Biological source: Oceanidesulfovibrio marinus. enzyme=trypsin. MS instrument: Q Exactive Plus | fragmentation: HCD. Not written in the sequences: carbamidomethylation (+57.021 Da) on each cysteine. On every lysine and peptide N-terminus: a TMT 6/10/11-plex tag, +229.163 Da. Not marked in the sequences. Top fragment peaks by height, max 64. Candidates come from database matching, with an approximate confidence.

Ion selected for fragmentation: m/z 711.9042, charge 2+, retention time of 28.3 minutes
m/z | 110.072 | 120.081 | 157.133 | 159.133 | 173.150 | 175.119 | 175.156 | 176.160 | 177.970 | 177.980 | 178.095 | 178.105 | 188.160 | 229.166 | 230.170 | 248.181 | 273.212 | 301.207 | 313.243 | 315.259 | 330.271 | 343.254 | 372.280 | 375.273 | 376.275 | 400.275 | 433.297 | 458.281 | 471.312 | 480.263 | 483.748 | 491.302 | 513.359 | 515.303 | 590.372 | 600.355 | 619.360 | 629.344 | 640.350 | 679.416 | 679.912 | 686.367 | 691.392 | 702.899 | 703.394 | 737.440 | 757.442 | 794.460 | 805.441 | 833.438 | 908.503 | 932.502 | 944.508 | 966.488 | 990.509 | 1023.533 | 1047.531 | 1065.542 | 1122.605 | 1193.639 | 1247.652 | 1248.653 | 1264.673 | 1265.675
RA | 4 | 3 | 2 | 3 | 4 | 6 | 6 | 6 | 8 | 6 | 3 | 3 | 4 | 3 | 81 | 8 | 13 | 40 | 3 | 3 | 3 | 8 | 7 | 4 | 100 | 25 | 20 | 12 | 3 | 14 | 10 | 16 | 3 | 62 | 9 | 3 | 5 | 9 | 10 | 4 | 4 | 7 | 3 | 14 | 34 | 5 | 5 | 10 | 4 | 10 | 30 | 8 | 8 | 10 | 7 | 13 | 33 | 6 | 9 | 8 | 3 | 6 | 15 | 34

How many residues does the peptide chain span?
The peptide is 9 residues long.

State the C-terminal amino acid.
Lysine, i.e. K.

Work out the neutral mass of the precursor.
1421.794 Da, the result of (m/z minus 1.00728) times 2.

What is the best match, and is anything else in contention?
AVDNGFVDK - 99%

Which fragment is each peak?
{"y1": 376.275, "y2": 491.302, "y3": 590.372, "y4": 737.440, "y5": 794.460, "y6": 908.503, "y7": 1023.533, "y8": 1122.605, "b1": 301.207, "b2": 400.275, "b3": 515.303, "b4": 629.344, "b5": 686.367, "b6": 833.438, "b7": 932.502, "b8": 1047.531, "a1": 273.212, "a2": 372.280, "a6": 805.441, "p-18^2": 702.899, "p-17^2": 703.394, "imm(F)": 120.081, "intact tag": 230.170}

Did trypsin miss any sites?
None present.

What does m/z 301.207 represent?
The ion b1 gives the peak at m/z 301.207; it corresponds to the first residue (A), charge 1+.